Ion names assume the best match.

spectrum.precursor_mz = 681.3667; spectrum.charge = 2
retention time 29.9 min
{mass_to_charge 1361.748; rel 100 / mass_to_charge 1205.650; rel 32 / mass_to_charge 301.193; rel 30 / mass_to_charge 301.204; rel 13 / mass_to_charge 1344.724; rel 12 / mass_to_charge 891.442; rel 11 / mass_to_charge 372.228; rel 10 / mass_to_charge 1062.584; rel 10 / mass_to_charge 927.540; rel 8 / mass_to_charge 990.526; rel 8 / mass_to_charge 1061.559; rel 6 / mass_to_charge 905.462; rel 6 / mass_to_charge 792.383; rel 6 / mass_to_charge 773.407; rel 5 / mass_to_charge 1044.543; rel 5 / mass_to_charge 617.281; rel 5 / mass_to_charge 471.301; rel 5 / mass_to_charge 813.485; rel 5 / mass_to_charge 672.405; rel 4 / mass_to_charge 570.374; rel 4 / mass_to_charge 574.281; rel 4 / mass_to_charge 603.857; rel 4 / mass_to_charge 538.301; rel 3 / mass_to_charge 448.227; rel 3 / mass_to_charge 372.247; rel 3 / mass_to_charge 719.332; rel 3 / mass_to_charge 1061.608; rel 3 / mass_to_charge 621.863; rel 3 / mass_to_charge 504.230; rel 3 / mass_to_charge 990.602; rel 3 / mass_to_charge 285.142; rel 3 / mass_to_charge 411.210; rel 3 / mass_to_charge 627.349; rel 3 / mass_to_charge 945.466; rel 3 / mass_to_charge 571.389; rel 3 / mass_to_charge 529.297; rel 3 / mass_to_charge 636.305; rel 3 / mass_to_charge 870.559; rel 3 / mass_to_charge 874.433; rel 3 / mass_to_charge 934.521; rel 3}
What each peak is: 301.19 [y3 +PGK] | 372.23 [y4 +A] | 471.30 [y5 +V] | 570.37 [y6 +V] | 813.49 [y8 +KD] | 927.54 [y9 +N] | 1205.65 [y11 +MF] | 792.38 [b7] | 891.44 [b8 +V] | 990.53 [b9 +V] | 1061.56 [b10 +A] | 529.30 [y10-NH3²⁺] | 874.43 [b8-NH3] | 1044.54 [b10-NH3] | 1361.75 [prec]
Peptide call: GVMFNKDVVAPGK, confident
PTMs: none
Monoisotopic mass: 1360.7173 Da
Matched intensity: 68%
Bond coverage: 7 of 12
Precursor neutral mass: 1360.719 Da
Order not shown by the fragments: G1-V2, M3-F4, K6-D7, P11-K13

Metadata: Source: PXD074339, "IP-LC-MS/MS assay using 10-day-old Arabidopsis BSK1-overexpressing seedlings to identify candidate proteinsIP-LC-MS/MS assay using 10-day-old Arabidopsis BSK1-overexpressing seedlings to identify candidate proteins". The sample was prepared from Arabidopsis thaliana. Sample conditions: material: seedlings; time: 10 days; extract: anti-GFP immunoprecipitation. Proteins were cut into peptides with trypsin. Acquisition: CID on timsTOF Pro.